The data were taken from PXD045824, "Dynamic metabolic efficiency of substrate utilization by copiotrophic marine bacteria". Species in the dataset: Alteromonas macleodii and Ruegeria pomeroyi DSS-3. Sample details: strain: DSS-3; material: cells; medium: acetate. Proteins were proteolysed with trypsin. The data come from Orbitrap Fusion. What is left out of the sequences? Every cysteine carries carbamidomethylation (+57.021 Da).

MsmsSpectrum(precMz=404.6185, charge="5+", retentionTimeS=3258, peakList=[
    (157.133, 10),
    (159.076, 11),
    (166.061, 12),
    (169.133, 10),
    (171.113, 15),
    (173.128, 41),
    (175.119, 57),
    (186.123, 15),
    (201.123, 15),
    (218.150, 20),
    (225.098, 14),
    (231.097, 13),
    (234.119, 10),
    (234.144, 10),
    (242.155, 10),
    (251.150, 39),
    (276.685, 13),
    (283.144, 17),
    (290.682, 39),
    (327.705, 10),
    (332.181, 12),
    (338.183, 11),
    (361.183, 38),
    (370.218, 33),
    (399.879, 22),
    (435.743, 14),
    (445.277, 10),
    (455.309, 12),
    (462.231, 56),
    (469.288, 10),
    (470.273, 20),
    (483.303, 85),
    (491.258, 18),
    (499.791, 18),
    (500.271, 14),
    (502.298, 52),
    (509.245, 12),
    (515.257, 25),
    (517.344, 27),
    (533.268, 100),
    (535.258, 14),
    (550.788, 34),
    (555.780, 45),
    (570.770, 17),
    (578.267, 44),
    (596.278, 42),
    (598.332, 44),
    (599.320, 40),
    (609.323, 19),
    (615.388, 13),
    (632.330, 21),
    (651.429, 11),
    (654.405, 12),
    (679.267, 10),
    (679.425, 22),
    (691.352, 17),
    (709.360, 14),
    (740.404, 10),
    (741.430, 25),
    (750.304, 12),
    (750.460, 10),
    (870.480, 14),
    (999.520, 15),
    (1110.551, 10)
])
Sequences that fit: {"IHSGGGSILPTEESHITKR": "very strong"}
Elemental formula: C86H143N27O29 | Mass error: +0.8 ppm | Share of listed intensity explained: 31% | Bonds covered: 13 of 18 | Protein match: Na(+)-translocating NADH-quinone reductase subunit F (nqrF, Q5LLL7) | Protein positions: 81-99
Peak labels:
175.119,y1
578.267,b7-H2O
596.278,b7
599.320,y10++
251.150,b2
550.788,y9++
517.344,y4
741.430,y6
399.879,y10+++
491.258,y8-H2O++
691.352,b8-H2O
999.520,y8
870.480,y7
435.743,y7++
709.360,b8
509.245,b6
654.405,y5
338.183,b3
327.705,y5++